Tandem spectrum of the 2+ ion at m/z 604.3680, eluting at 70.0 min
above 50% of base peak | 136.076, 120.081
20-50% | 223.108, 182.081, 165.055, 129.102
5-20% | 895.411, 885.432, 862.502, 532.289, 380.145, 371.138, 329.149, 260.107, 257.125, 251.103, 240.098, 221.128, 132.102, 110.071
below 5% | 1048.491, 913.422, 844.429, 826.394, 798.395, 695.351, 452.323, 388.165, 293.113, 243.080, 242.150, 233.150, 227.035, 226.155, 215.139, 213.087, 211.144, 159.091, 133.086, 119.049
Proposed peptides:
#1 KPLLPTPDLTL: 0.90
Mods: none | Calculated mass: 1206.7224 Da | Precursor error: -0.8 ppm | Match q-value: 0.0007 | Source protein: Protein FAM117B (FAM117B, Q6P1L5) | Protein positions: 519-529 | Order not shown by the fragments: K1-P2, P5-D8
Peak assignments: 132.10 (y1), 233.15 (y2), 226.16 (b2), 452.32 (b4), 862.50 (b8), 215.14 (y2-H2O)

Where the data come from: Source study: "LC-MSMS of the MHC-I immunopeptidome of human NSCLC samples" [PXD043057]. Species sampled: Homo sapiens. Sample conditions: material: lung tumor tissue; clinical group: non-small cell lung carcinoma; extract: MHC class I immunoprecipitation (W6/32), eluted peptides. No protease was added before measurement. Acquisition was done on orbitrap.